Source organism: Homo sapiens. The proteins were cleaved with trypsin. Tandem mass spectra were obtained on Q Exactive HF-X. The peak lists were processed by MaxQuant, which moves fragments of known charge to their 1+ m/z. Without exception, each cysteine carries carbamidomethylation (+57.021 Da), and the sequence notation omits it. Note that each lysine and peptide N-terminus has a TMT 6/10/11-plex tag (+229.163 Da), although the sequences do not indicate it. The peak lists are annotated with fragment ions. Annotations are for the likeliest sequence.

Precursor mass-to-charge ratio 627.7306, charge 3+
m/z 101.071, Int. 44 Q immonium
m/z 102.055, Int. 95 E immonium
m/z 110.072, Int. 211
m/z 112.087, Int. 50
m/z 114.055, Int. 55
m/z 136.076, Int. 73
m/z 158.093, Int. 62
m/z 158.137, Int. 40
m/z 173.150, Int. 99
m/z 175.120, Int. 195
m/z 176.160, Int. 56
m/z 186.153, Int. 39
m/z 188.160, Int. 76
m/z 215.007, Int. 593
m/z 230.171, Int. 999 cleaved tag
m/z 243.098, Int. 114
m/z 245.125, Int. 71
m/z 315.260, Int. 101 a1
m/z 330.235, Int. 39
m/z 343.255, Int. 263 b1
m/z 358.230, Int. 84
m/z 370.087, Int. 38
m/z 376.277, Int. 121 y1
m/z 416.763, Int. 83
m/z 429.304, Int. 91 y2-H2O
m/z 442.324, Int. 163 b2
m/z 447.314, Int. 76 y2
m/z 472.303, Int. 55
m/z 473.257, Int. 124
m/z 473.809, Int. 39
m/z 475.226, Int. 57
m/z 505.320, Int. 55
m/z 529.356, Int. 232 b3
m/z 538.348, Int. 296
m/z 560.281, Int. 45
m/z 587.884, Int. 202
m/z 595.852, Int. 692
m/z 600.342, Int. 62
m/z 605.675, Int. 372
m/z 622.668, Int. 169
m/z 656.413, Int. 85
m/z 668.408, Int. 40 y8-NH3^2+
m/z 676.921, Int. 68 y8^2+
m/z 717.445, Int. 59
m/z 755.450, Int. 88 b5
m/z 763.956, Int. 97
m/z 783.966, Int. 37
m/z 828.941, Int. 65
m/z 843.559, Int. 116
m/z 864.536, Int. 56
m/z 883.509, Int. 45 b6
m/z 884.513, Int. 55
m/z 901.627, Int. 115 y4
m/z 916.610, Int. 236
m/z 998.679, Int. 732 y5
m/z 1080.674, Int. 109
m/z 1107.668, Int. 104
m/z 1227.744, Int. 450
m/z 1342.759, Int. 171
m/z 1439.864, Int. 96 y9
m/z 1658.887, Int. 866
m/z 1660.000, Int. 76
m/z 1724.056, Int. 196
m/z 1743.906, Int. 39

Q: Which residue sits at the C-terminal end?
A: Residue: lysine (K).

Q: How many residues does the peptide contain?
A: Number of residues: 11.

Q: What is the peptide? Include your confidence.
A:
* LVSPEQPPKAK - firm

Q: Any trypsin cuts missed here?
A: Uncut after K9; total 1.

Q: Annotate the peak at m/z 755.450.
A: That's b5 at m/z 755.450, in other words the first 5 residues (LVSPE), charge 1+.

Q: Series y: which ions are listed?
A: y1, y2, y4, y5, y8 and y9.